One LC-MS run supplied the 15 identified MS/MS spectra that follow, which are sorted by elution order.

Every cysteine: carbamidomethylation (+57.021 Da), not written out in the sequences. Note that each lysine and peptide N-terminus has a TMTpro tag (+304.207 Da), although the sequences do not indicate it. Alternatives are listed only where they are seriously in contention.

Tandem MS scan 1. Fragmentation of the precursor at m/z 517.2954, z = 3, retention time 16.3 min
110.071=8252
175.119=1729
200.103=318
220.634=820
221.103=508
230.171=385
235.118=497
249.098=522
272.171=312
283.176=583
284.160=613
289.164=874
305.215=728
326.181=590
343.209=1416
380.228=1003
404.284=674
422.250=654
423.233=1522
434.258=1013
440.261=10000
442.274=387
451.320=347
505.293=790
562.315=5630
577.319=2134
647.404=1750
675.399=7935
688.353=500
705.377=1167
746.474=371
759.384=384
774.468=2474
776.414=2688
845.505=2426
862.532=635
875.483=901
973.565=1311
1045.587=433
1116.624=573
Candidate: EAGLVAQHPPAR, probability 0.99
Peaks accounted for: immonium H 110.071 | y1 175.119 | int AQ 200.103 | y4²⁺ 220.634 | int HP 235.118 | y5²⁺ 289.164 | tag ion 305.215 | y3-NH3 326.181 | y3 343.209 | y4-H2O 422.250 | y4-NH3 423.233 | b1 434.258 | y4 440.261 | b2 505.293 | b3 562.315 | y5 577.319 | a4 647.404 | b4 675.399 | y6-NH3 688.353 | y6 705.377 | a5 746.474 | y7-NH3 759.384 | b5 774.468 | y7 776.414 | b6 845.505 | y8 875.483 | b7 973.565 | y10 1045.587 | y11 1116.624

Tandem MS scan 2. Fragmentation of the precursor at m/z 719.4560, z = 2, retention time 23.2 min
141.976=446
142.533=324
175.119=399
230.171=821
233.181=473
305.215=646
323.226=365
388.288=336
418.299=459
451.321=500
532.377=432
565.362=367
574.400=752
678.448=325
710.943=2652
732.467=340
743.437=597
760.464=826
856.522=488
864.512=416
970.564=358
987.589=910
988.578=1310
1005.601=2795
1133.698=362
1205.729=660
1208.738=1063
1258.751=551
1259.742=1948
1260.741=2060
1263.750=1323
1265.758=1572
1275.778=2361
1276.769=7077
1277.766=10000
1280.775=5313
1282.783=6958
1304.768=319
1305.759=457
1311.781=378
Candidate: LRGEINK, probability 0.90
Peaks accounted for: tag ion 305.215 | b1 418.299 | y1 451.321 | y2 565.362 | b2 574.400 | y3 678.448 | prec-NH3²⁺ 710.943 | a4 732.467 | b4-NH3 743.437 | b4 760.464 | b5-NH3 856.522 | y5 864.512 | b6-NH3 970.564 | b6 987.589

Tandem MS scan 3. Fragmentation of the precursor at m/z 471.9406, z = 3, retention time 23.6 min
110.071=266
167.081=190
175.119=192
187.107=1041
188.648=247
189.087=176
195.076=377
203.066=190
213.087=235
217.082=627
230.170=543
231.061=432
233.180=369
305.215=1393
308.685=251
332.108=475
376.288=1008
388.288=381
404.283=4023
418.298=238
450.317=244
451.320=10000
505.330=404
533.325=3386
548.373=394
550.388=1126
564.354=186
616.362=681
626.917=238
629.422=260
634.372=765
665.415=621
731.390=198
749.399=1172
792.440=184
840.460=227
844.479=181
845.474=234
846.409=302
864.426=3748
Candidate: VETDDVK, probability 0.99
Peaks accounted for: int TD-CO 189.087 | int DD-CO 203.066 | int TD 217.082 | int DD 231.061 | tag ion 305.215 | int TDD 332.108 | a1 376.288 | b1 404.283 | y1 451.320 | a2 505.330 | b2 533.325 | y2 550.388 | b3-H2O 616.362 | b3 634.372 | y3 665.415 | b4-H2O 731.390 | b4 749.399 | b5-H2O 846.409 | b5 864.426

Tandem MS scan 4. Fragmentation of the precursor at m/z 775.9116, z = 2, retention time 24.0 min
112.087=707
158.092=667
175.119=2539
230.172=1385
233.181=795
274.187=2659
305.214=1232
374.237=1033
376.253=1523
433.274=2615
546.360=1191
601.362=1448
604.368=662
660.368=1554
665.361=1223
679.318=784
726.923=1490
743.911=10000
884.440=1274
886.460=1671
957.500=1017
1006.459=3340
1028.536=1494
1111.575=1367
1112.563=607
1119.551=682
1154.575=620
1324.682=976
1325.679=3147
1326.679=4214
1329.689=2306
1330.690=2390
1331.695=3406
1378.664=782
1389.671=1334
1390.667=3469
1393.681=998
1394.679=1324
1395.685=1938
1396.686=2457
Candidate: AM[Oxidation]AAPESGLEVR, probability 0.99
Peaks accounted for: immonium R-NH3 112.087 | y1-NH3 158.092 | y1 175.119 | y2 274.187 | tag ion 305.214 | b1 376.253 | b4-CH4SO 601.362 | y6 660.368 | b4 665.361 | prec-CH4SO²⁺ 743.911 | y8 886.460 | y9 957.500 | y10 1028.536 | y11-CH4SO 1111.575

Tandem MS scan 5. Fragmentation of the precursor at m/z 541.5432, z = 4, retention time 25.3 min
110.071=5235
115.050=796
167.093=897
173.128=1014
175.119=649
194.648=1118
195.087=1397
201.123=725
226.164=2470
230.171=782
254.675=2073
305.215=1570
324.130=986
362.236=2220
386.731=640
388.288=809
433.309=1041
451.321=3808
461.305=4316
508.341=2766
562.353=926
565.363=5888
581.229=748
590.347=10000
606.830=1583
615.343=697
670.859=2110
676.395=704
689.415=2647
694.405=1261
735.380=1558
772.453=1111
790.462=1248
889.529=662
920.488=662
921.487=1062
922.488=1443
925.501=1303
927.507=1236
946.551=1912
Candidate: GVEVTVGHEQEEGGK, probability 0.99
Peaks accounted for: immonium H 110.071 | int GG 115.050 | int GH-CO 167.093 | int VT-CO 173.128 | int GH 195.087 | int VT 201.123 | y1²⁺ 226.164 | y2²⁺ 254.675 | tag ion 305.215 | int GHE 324.130 | b1 362.236 | a2 433.309 | y1 451.321 | b2 461.305 | y2 508.341 | a3 562.353 | y3 565.363 | b3 590.347 | b9²⁺ 606.830 | b10²⁺ 670.859 | y4-H2O 676.395 | b4 689.415 | y4 694.405 | b11²⁺ 735.380 | b5-H2O 772.453 | b5 790.462 | b6 889.529 | b7 946.551

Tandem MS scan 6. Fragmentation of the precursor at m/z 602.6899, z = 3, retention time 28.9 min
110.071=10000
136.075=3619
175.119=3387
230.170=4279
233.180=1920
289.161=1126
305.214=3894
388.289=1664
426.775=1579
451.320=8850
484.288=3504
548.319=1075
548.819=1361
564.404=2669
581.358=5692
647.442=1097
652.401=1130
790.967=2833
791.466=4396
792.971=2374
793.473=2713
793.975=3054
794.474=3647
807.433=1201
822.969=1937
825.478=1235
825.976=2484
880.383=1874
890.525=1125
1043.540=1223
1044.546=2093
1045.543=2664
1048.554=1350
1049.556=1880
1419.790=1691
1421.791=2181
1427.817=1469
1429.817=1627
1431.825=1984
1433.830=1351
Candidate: KDDQM[Oxidation]LK, probability 0.99
Peaks accounted for: tag ion 305.214 | b2²⁺ 426.775 | y1 451.320 | b3²⁺ 484.288 | b4²⁺ 548.319 | b4²⁺ isotope 548.819 | y2 564.404 | prec-CH4SO³⁺ 581.358 | y3-CH4SO 647.442 | y5-CH4SO 890.525

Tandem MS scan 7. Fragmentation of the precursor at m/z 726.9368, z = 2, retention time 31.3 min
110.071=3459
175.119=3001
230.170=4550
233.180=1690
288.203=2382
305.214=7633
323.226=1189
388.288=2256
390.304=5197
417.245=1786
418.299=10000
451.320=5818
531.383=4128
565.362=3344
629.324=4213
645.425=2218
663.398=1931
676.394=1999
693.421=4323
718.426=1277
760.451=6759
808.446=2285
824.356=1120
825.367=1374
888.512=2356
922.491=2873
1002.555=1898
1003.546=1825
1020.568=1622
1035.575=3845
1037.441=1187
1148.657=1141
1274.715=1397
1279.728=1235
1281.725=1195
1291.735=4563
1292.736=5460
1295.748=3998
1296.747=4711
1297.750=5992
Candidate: ILNDQNK, probability 0.99
Peaks accounted for: tag ion 305.214 | a1 390.304 | b1 418.299 | y1 451.320 | b2 531.383 | y2 565.362 | b3 645.425 | y3-NH3 676.394 | y3 693.421 | prec-NH3²⁺ 718.426 | b4 760.451 | y4 808.446 | b5 888.512 | y5 922.491 | b6 1002.555 | y6 1035.575

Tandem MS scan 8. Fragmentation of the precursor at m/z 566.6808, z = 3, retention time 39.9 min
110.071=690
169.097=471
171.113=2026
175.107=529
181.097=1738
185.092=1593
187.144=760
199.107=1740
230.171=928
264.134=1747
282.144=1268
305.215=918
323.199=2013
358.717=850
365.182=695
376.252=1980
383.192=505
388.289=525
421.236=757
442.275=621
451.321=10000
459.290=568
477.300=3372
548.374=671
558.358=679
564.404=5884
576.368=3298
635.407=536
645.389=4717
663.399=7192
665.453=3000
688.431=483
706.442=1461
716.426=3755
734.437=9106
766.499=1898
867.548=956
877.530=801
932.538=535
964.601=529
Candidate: ATVSAPTTTLK, probability 0.99
Peaks accounted for: int AP 169.097 | int PT-CO 171.113 | int PT-H2O 181.097 | int PT 199.107 | tag ion 305.215 | b1 376.252 | y1 451.321 | b2-H2O 459.290 | b2 477.300 | a3 548.374 | b3-H2O 558.358 | y2 564.404 | b3 576.368 | a4 635.407 | b4-H2O 645.389 | b4 663.399 | y3 665.453 | a5 706.442 | b5-H2O 716.426 | b5 734.437 | y4 766.499 | y5 867.548 | b7 932.538 | y6 964.601

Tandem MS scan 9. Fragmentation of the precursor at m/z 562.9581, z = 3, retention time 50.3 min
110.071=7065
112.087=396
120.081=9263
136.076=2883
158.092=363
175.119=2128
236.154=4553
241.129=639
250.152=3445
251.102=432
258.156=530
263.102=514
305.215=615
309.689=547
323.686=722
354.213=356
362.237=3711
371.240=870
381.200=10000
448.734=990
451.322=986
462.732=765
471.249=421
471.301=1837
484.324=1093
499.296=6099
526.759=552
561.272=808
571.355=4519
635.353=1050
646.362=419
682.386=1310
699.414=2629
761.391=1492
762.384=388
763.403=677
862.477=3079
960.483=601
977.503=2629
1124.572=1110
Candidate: GHFDYQSLLM[Oxidation]R, probability 0.99
Peaks accounted for: immonium H 110.071 | immonium R-NH3 112.087 | immonium F 120.081 | immonium Y 136.076 | y1-NH3 158.092 | y1 175.119 | b2²⁺ 250.152 | y2-CH4SO 258.156 | int FD 263.102 | tag ion 305.215 | b3²⁺ 323.686 | b1 362.237 | y3-CH4SO 371.240 | b4²⁺ 381.200 | b5²⁺ 462.732 | a2 471.301 | y4-CH4SO 484.324 | b2 499.296 | b6²⁺ 526.759 | b7-H2O²⁺ 561.272 | y5-CH4SO 571.355 | y5 635.353 | b3 646.362 | y6-CH4SO 699.414 | b4 761.391 | y7-CH4SO 862.477 | y8-CH4SO 977.503 | y9-CH4SO 1124.572

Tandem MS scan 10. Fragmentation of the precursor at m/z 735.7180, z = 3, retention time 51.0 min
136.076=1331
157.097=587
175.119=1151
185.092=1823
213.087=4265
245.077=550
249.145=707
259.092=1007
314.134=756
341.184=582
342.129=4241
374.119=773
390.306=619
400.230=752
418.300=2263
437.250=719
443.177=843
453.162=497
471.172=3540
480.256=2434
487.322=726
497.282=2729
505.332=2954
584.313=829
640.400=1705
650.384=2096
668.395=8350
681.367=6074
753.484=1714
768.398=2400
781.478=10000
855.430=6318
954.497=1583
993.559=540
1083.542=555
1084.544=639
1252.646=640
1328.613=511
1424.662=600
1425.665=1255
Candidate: ISYIPDEEVSSPSPPQR, probability 0.99
Peaks accounted for: immonium Y 136.076 | int SP-CO 157.097 | y1 175.119 | int SP 185.092 | int PD 213.087 | int DE 245.077 | y4²⁺ 249.145 | int EE 259.092 | y6²⁺ 341.184 | int PDE 342.129 | int DEE 374.119 | a1 390.306 | y3 400.230 | b1 418.300 | int PDEE 471.172 | y4-NH3 480.256 | b2-H2O 487.322 | y4 497.282 | b2 505.332 | y5 584.313 | a3 640.400 | b3-H2O 650.384 | b3 668.395 | y6 681.367 | a4 753.484 | y7 768.398 | b4 781.478 | y8 855.430 | y9 954.497 | b6 993.559 | y10 1083.542 | y10 isotope 1084.544 | y13 1424.662

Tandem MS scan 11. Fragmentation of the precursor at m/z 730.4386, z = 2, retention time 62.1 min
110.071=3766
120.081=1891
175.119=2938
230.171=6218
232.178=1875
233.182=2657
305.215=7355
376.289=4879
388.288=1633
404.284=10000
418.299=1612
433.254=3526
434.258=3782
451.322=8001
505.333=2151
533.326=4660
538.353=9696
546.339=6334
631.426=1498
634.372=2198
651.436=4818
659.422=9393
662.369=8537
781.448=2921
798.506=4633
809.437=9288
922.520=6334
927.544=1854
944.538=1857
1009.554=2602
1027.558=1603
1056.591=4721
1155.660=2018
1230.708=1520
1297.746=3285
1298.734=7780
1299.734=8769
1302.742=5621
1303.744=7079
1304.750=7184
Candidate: VEEFLSK, probability 0.99
Peaks accounted for: immonium F 120.081 | tag ion 305.215 | a1 376.289 | b1 404.284 | y1 451.322 | a2 505.333 | b2 533.326 | y2 538.353 | a3 634.372 | y3 651.436 | b3 662.369 | y4 798.506 | b4 809.437 | b5 922.520 | y5 927.544 | b6 1009.554 | y6 1056.591

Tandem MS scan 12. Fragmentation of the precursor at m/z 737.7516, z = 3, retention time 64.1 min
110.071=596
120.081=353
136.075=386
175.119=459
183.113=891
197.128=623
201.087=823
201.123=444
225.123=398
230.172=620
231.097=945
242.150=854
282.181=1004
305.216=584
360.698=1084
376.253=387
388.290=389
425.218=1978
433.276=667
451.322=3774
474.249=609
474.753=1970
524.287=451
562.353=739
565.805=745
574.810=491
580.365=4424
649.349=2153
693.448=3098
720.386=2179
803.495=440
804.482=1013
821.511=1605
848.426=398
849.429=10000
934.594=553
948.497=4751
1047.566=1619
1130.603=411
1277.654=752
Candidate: QSEAEVVTEIQLEK, probability 0.99
Peaks accounted for: int VT-H2O 183.113 | int EA 201.087 | int VT 201.123 | int TE 231.097 | int IQ 242.150 | tag ion 305.216 | b1 433.276 | y1 451.322 | y2-H2O 562.353 | y2 580.365 | b3 649.349 | y3 693.448 | b4 720.386 | y4-H2O 803.495 | y4-NH3 804.482 | y4 821.511 | b5 849.429 | y5 934.594 | b6 948.497 | b7 1047.566 | b8-H2O 1130.603 | b9 1277.654

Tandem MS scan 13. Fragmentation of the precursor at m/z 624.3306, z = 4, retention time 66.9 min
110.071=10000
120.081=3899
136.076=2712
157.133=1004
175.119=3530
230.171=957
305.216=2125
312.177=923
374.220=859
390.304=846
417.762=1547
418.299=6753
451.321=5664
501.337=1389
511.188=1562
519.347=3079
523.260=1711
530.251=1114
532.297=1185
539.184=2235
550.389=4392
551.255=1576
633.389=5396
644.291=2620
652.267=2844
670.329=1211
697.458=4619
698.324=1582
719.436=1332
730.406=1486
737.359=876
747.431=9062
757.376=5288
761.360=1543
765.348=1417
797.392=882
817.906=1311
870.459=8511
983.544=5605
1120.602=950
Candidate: LTNNLLDDNGHIILNSMHR, probability 0.90
Peaks accounted for: immonium H 110.071 | y1 175.119 | tag ion 305.216 | y2 312.177 | a1 390.304 | b1 418.299 | b2-H2O 501.337 | b2 519.347 | y4 530.251 | b3 633.389 | y5 644.291 | a4 719.436 | b4-NH3 730.406 | b4 747.431 | y6 757.376 | y13²⁺ 761.360 | y14²⁺ 817.906 | y7 870.459 | y8 983.544 | y9 1120.602

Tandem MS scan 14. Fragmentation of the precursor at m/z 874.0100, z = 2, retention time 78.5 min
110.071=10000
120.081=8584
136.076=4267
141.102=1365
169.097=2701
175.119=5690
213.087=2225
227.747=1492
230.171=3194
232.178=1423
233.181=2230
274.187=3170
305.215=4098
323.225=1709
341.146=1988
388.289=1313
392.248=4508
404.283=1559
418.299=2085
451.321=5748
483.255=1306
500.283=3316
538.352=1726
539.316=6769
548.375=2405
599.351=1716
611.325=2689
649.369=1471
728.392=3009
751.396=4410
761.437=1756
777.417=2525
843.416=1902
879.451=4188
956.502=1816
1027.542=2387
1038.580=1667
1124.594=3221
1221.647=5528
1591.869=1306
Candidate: SWAQIFATSK, probability 0.98
Peaks accounted for: immonium F 120.081 | tag ion 305.215 | b1 392.248 | y1 451.321 | y2 538.352 | b3 649.369 | b4 777.417
Probably co-isolated: SFPDQFSTGEPPALDEVPEVR [z=3] - y1 175.119 | y2 274.187 | y4 500.283 | b2 539.316 | y5 599.351 | y6 728.392 | b4 751.396 | b5 879.451 | y8 956.502 | y9 1027.542 | y10 1124.594 | y11 1221.647

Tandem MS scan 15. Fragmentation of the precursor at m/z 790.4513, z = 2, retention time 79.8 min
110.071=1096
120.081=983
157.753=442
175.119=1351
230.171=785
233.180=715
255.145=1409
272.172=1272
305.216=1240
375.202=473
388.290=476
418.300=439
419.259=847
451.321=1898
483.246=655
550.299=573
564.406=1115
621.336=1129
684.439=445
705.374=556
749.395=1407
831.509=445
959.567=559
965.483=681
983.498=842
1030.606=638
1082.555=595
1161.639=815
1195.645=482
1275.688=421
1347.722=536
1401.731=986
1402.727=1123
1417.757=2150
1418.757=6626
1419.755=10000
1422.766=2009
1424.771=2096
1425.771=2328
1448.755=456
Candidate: NMAQFSVLLPR, probability 0.99
Peaks accounted for: immonium F 120.081 | y1 175.119 | y2-NH3 255.145 | y2 272.172 | tag ion 305.216 | b1 419.259 | b2 550.299 | b3 621.336 | y6 684.439 | b4 749.395 | y7 831.509 | y8 959.567 | b6-H2O 965.483 | b6 983.498 | y9 1030.606 | b7 1082.555 | y10 1161.639 | b8 1195.645

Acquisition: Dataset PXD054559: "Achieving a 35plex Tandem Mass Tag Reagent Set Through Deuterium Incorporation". The sample is from Homo sapiens. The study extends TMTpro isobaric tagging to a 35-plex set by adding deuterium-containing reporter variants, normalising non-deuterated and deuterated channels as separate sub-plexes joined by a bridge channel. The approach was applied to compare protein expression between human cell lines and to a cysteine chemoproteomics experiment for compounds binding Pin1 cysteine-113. Sample details: material: cells. The proteins underwent trypsin digestion. Note that fragmentation was by HCD.